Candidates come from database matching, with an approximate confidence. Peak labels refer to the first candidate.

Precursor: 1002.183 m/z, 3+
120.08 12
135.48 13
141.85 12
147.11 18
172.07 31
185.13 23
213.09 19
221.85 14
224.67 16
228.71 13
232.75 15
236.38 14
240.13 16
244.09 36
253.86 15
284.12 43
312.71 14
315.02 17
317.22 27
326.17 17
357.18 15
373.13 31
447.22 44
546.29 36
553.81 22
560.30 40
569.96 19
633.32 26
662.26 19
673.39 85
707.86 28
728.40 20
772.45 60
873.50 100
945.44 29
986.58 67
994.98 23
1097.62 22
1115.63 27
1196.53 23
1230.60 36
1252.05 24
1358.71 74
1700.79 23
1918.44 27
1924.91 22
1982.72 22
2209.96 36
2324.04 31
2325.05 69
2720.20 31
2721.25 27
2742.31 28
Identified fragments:
147.11 y1
317.22 y3
560.30 y5
673.39 y6
772.45 y7
873.50 y8
986.58 y9
1115.63 y10
1358.71 y12
185.13 b2
447.22 b4
546.29 b5
633.32 b6
1097.62 y10-H2O
728.40 b7-H2O
2742.31 b25-NH3
244.09 internal NE
357.18 internal NLE
373.13 internal NEE
120.08 imm. F
Match: ALFDVSLDTNNLETINEELTVINEAVK
How sure: very strong, 99%
Not ruled out: none close
PTMs: none | Monoisotopic mass: 3003.5288 Da | Share of listed intensity explained: 50% | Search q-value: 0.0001 | From protein: ATP synthase subunit delta (atpH, P63658) | Species: Staphylococcus aureus | Precursor neutral mass: 3003.527 Da

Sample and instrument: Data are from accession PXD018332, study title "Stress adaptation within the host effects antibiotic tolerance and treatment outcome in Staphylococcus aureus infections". Sampled organism(s): Staphylococcus aureus. Recorded for this sample: extract: insoluble protein fraction, trypsin digest. The proteins had been digested by trypsin. Note that the instrument was Q Exactive.